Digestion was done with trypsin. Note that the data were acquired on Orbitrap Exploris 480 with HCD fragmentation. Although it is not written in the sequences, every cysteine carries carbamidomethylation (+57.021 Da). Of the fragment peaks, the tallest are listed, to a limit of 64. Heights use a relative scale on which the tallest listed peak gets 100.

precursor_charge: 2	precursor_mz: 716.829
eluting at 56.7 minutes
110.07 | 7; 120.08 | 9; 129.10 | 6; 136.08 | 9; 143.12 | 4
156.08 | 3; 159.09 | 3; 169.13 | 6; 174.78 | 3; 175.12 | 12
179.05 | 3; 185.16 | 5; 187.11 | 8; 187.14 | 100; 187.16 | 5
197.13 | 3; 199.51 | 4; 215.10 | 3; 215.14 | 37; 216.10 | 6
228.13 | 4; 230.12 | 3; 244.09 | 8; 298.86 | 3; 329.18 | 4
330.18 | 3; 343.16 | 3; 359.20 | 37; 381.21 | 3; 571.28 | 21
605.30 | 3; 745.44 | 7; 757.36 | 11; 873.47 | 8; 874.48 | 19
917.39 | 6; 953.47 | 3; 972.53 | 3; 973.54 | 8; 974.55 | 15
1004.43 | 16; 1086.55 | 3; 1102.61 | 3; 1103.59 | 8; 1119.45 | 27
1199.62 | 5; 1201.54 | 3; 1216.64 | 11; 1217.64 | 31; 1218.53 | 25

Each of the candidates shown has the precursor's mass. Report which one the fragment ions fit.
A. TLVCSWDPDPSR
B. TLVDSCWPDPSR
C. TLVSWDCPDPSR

Choose B, TLVDSCWPDPSR.

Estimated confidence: 99%
Peak annotations:
immonium W 159.09
y1 175.12
a2 187.14
b2-H2O 197.13
b2 215.14
y3 359.20
y5 571.28
y6 757.36
y7 917.39
y8 1004.43
y9 1119.45
y10 1218.53